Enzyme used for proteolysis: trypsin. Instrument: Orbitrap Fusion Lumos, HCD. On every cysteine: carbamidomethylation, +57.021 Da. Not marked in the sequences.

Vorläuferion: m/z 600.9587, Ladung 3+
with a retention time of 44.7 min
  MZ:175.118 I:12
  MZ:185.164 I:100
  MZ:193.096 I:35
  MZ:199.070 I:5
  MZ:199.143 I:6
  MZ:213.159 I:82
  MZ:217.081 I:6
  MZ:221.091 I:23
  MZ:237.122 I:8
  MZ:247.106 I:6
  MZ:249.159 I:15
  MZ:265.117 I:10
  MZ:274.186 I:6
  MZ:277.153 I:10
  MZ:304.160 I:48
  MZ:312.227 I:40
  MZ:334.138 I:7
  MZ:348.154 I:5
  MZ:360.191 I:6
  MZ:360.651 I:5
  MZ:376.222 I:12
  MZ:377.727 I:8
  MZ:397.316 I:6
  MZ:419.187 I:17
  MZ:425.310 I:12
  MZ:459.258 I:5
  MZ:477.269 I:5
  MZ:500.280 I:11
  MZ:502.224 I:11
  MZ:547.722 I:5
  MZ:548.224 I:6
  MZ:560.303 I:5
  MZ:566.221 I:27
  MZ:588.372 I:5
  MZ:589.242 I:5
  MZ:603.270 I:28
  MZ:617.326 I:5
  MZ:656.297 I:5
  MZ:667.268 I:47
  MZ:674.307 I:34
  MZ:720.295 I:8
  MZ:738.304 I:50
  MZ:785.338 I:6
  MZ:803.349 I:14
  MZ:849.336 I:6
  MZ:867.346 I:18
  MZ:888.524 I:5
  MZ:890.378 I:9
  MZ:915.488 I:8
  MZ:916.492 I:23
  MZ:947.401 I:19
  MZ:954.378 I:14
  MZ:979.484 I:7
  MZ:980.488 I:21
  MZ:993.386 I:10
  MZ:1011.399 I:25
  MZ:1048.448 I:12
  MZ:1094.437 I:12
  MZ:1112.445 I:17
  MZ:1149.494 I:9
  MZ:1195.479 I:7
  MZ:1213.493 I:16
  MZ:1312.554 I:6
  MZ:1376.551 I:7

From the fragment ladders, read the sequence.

Precursor at m/z 600.9587 and 3+, hence neutral mass 1799.854 Da.

The y-ion series, read from the C-terminus, with a start of 19.018 (water plus a proton):
y1 175.118: +156.100 = R
y2 304.160: +129.042 = E
y3 419.187: +115.027 = D
y4 566.221: +147.034 = M(+15.99)
y5 667.268: +101.047 = T
y6 738.304: +71.036 = A
y7 867.346: +129.042 = possibly E
y8 954.378: +87.032 = S
y9 1011.399: +57.021 = G
y10 1112.445: +101.046 = T
y11 1213.493: +101.048 = T
y12 1376.551: +163.058 = Y
Beyond the last y ion, up to the whole peptide (MH+): 424.31 = an unassigned stretch

b ions in order from the N-terminus, measured from a proton (1.007):
b2 213.159: +212.152 = a gap that fits L/I + V (order open)
b3 312.227: +99.068 = V
b4 425.310: +113.083 = L/I
b5 588.372: +163.062 = Y

The steps fix (212.152 Da)VLYTTGS(129.042 Da)ATM[Oxidation]DER, where a mass stands for residues that they leave open. L = Leu or Ile.

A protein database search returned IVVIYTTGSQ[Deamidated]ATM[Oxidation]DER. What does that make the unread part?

- IV: calculated 212.152, observed 212.152
- Q[Deamidated]: calculated 129.043, observed 129.042
Total: 1799.861 Da calculated, 1799.854 Da from the precursor.

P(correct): 99%
What each peak is: 175.118: y1; 304.160: y2; 419.187: y3; 566.221: y4; 667.268: y5; 334.138: y5^2; 738.304: y6; 867.346: y7; 954.378: y8; 1011.399: y9; 1112.445: y10; 1213.493: y11; 1376.551: y12; 213.159: b2; 312.227: b3; 425.310: b4; 588.372: b5; 502.224: y4-64; 603.270: y5-64; 674.307: y6-64; 720.295: y6-18; 360.651: y6-18^2; 803.349: y7-64; 849.336: y7-18; 890.378: y8-64; 947.401: y9-64; 993.386: y9-18; 1048.448: y10-64; 1094.437: y10-18; 547.722: y10-18^2; 1149.494: y11-64; 1195.479: y11-18; 1312.554: y12-64; 185.164: a2; 397.316: a4; 199.070: int(SQ[Deamidated]-18); 199.143: int(VV); 217.081: int(SQ[Deamidated]); 237.122: int(YT-28); 247.106: int(YT-18); 249.159: int(IY-28); 265.117: int(YT); 277.153: int(IY); 376.222: int(VIY); 477.269: int(VIYT); 548.224: y10-18^2 13C